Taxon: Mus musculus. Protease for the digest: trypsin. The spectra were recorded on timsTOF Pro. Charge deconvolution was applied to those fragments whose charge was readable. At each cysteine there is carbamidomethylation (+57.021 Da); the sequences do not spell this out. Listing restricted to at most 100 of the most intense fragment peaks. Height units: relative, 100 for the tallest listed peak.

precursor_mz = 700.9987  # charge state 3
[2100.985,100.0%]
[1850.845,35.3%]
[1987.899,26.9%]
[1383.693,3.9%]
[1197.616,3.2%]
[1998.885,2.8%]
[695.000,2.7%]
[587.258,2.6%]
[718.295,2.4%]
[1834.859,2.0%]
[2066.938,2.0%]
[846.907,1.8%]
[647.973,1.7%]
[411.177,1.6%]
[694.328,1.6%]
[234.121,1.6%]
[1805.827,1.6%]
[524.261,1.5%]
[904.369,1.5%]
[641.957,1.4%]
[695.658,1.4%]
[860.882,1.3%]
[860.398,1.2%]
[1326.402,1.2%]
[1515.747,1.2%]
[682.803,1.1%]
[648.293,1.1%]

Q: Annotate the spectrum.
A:
prec: 2100.985
y15: 1850.845
y16: 1987.899
b11: 1383.693
b10: 1197.616
prec-H2O+++: 695.000
y5: 587.258
y6: 718.295
b3: 411.177
b4: 524.261
y7: 904.369
y11++: 682.803

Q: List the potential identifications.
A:
#1 LHCLGRPLSYWMTGCHL: 0.99

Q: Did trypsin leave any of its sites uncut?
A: None present.

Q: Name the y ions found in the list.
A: y5, y6, y7, y11, y15 and y16.

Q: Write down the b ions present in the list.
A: b3, b4, b10 and b11.